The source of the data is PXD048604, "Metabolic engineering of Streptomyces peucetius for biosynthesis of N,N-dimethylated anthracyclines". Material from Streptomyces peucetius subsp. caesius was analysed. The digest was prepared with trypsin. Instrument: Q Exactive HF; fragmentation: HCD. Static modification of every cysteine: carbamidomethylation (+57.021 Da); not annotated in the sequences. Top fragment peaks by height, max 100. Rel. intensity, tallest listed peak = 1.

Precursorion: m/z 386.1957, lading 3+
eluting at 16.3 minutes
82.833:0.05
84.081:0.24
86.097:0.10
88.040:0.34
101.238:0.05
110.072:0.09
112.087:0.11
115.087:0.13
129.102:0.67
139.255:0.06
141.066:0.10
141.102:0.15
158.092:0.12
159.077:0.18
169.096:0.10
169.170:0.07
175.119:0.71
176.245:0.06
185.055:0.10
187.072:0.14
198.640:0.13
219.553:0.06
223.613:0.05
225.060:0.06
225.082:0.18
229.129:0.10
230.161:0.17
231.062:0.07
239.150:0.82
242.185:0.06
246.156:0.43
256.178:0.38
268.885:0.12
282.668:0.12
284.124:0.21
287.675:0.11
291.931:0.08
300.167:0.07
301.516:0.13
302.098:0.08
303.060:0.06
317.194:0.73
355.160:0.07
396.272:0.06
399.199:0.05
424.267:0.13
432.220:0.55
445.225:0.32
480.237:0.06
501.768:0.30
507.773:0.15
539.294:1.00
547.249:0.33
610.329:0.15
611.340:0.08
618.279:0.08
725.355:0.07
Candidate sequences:
- VRPADADDAAR [0.99]
Modifications: none
Molecular formula: C46H77N17O18
Calculated mass: 1155.5632 Da
Explained intensity: 64%
Backbone bonds with an ion: 8 of 10
What each peak is:
  88.04 immonium D
  112.09 immonium R-NH3
  141.10 PA-CO internal
  158.09 y1-NH3
  159.08 AD-CO internal
  169.10 PA internal
  175.12 y1
  187.07 AD internal
  229.13 y2-NH3
  231.06 DD internal
  239.15 b2-NH3
  246.16 y2
  256.18 b2
  284.12 PAD internal
  300.17 y3-NH3
  302.10 DAD internal
  317.19 y3
  355.16 PADA internal
  396.27 a4
  424.27 b4
  432.22 y4
  539.29 b5
  547.25 y5
  610.33 b6
  618.28 y6
  725.36 b7